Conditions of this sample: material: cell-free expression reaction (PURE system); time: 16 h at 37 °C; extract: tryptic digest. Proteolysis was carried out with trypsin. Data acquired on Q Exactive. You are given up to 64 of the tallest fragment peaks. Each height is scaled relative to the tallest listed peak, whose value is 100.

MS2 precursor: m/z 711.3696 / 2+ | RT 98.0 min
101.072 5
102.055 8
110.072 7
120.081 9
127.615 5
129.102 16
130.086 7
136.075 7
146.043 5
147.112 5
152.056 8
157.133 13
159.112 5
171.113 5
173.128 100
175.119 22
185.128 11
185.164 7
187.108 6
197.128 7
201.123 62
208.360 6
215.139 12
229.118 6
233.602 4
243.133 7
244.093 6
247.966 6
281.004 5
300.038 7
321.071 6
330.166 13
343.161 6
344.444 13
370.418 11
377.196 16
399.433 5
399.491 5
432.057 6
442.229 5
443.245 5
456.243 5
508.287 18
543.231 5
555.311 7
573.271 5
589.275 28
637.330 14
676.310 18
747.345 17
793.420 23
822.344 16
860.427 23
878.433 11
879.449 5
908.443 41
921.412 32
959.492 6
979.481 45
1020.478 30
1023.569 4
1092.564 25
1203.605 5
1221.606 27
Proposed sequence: TVELADGVEGYLR (near certain)
Modified residues: none
Chemical formula: C62H100N16O22
Calculated monoisotopic mass: 1420.7198 Da
Protein match: Small ribosomal subunit protein bS1 (rpsA, P0AG69)
Peptide ends: one end was not made by the enzyme
Residues whose order the peaks leave open: T1-V2, G7-V8, G10-L12
Fragment assignments:
102.055 → Imm-E
136.075 → Imm-Y
157.133 → internal LA-CO
173.128 → a2
175.119 → y1
185.128 → internal LA
201.123 → b2
215.139 → internal EL-CO
229.118 → internal VE
243.133 → internal EL
244.093 → internal ADG
330.166 → b3
343.161 → internal ADGV
443.245 → b4
508.287 → y4
637.330 → y5
793.420 → y7
908.443 → y8
979.481 → y9
1092.564 → y10
1203.605 → y11-H2O
1221.606 → y11